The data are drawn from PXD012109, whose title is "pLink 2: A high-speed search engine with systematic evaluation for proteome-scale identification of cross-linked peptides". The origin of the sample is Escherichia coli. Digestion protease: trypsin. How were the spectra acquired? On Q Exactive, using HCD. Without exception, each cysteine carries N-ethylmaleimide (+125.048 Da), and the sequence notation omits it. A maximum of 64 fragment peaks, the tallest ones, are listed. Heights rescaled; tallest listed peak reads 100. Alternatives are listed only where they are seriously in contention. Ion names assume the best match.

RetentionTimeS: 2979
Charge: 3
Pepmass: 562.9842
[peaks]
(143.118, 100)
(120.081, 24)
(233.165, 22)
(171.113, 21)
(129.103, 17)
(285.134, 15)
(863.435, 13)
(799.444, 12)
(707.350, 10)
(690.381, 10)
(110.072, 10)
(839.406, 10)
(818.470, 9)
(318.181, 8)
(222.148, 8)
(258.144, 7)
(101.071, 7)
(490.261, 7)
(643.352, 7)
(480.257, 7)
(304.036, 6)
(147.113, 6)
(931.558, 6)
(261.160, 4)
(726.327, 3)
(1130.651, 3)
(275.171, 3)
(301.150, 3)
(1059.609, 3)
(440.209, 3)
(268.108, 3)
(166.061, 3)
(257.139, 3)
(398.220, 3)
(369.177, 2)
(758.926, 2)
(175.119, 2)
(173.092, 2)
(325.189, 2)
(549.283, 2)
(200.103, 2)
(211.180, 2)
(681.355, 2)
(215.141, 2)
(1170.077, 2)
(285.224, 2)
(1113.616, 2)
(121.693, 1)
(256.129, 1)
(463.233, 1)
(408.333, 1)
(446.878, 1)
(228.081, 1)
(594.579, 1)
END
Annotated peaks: 147.11: y1, 275.17: y2, 490.26: y4, 690.38: y6, 818.47: y7, 931.56: y8, 1059.61: y9, 1130.65: y10, 758.93: y14²⁺, 171.11: b2, 129.10: y1-H2O, 1113.62: y10-NH3, 143.12: a2, 258.14: a3, 173.09: internal TA, 200.10: internal AQ, 215.14: internal LT, 301.15: internal TAQ, 101.07: immonium Q
Sequence: GIDGLTAQLKSISQQK
Confidence in the match: firm
PTMs: none; Calculated mass: 1685.9312 Da; Matched intensity: 52%; Cleavages seen: 9 of 15; Source protein: Intermembrane phospholipid transport system binding protein MlaC (mlaC, P0ADV7); Protein's organism: Escherichia coli